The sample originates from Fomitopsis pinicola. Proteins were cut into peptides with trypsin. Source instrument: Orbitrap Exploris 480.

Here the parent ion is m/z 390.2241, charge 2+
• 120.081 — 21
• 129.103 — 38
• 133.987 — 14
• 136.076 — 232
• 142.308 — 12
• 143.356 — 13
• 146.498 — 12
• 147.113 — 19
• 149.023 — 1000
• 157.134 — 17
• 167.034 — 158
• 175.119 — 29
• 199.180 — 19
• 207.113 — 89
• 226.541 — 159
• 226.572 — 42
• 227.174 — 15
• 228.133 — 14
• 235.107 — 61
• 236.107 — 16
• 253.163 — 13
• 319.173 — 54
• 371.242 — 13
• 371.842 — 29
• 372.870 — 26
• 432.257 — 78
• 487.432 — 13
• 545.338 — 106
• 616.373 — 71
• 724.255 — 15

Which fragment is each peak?
175.119 -> y1, 319.173 -> y3, 432.257 -> y4, 545.338 -> y5, 616.373 -> y6, 235.107 -> b2, 207.113 -> a2, 136.076 -> immonium Y

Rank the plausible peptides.
YALLGSR
P(correct): 0.99

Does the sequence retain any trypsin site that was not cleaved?
No missed cleavages.